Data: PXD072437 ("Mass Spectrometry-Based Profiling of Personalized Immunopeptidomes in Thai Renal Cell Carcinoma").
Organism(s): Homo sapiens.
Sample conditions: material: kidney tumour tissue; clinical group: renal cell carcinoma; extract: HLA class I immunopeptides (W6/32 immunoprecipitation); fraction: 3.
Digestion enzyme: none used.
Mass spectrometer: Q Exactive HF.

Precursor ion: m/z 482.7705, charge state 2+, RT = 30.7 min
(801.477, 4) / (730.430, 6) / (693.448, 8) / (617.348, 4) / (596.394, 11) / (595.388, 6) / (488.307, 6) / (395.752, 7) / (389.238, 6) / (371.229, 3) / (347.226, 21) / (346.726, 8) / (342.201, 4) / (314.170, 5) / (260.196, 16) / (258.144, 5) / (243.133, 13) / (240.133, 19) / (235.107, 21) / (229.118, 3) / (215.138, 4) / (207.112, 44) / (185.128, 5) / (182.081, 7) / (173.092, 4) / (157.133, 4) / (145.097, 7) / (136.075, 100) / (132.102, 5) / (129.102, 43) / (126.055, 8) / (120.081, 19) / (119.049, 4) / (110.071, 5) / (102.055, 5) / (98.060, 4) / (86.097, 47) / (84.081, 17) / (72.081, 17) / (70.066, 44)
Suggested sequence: YALEVEKI [99%]
Modifications: none
Calculated mass: 963.5277 Da
Precursor mass error: -1.3 ppm
Share of listed intensity explained: 63%
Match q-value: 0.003
Species: Homo sapiens
Precursor neutral mass: 963.526 Da
Matched peaks:
y1 132.10
y2 260.20
y3 389.24
y4 488.31
y5 617.35
y6 730.43
b2 235.11
y3-18 371.23
a2 207.11
int AL-28 157.13
int AL 185.13
int LE-28 215.14
int EV 229.12
int EK-18 240.13
int LE 243.13
int EK 258.14
int ALE 314.17
int LEV 342.20
Imm-V 72.08
Imm-K-17 84.08
Imm-L/I 86.10
Imm-E 102.06
Imm-Y 136.08